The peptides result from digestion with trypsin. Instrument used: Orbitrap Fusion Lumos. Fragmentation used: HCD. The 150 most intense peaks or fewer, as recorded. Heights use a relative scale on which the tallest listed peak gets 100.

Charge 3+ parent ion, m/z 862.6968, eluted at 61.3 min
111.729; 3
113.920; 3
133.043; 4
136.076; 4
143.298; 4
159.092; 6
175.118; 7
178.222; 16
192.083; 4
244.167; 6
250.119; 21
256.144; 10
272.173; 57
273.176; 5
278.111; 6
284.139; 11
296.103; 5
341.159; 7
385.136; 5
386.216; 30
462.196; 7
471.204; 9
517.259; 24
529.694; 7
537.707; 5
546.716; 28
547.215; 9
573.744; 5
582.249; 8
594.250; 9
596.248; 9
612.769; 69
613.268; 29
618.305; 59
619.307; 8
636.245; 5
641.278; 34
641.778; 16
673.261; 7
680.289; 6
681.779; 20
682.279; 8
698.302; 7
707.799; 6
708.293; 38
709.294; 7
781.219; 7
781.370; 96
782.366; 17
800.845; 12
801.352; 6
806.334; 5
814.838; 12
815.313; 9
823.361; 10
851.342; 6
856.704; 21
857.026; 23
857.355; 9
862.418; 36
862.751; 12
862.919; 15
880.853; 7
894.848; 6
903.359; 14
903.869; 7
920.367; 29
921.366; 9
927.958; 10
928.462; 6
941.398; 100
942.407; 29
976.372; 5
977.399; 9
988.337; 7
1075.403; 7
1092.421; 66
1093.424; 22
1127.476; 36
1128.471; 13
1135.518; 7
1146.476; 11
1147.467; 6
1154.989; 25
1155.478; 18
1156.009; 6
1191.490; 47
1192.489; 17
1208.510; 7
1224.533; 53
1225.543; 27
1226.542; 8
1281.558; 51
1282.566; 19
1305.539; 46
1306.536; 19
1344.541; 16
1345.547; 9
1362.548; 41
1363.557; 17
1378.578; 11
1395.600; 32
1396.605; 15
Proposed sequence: NYC(+57.02)RNPDGDVNGPWC(+57.02)YTMNPR [0.99]
PTMs: carbamidomethylation on C3 and carbamidomethylation on C15
Theoretical neutral mass: 2585.0634 Da
Mass error: +2.0 ppm
Share of listed intensity explained: 85%
Bonds covered: 17 of 20
Measured neutral mass: 2585.069 Da
Order taken from the database: N1-Y2, C3-R4, P6-D7
Marked peaks: 175.118 (y1); 272.173 (y2); 386.216 (y3); 517.259 (y4); 618.305 (y5); 781.370 (y6); 941.398 (y7); 471.204 (y7^2); 1127.476 (y8); 1224.533 (y9); 612.769 (y9^2); 1281.558 (y10); 641.278 (y10^2); 1395.600 (y11); 698.302 (y11^2); 1154.989 (y19^2); 278.111 (b2); 594.250 (b4); 708.293 (b5); 920.367 (b7); 977.399 (b8); 1092.421 (b9); 546.716 (b9^2); 1191.490 (b10); 596.248 (b10^2); 1305.539 (b11); 1362.548 (b12); 681.779 (b12^2); 823.361 (b14^2); 903.359 (b15^2); 462.196 (y7-H2O^2); 1378.578 (y11-NH3); 1146.476 (y19-NH3^2); 1075.403 (b9-NH3); 537.707 (b9-H2O^2); 1344.541 (b12-H2O); 673.261 (b12-NH3^2); 814.838 (b14-NH3^2); 894.848 (b15-NH3^2); 976.372 (b16-NH3^2); 250.119 (a2); 856.704 (precursor-H2O^3); 857.026 (precursor-NH3^3); 256.144 (internal-PW-CO); 284.139 (internal-PW); 341.159 (internal-GPW); 385.136 (internal-PDGD); 133.043 (immonium C(cam)); 136.076 (immonium Y); 159.092 (immonium W); 273.176 (y2 isotope); 547.215 (b9^2 isotope); 613.268 (y9^2 isotope); 619.307 (y5 isotope); 641.778 (y10^2 isotope); 682.279 (b12^2 isotope); 709.294 (b5 isotope); 857.355 (precursor-NH3^3 isotope); 903.869 (b15^2 isotope); 921.366 (b7 isotope); 942.407 (y7 isotope); 1093.424 (b9 isotope); 1128.471 (y8 isotope); 1192.489 (b10 isotope); 1225.543 (y9 isotope); 1226.542 (y9 2nd isotope); 1282.566 (y10 isotope); 1306.536 (b11 isotope); 1345.547 (b12-H2O isotope); 1363.557 (b12 isotope); 1396.605 (y11 isotope)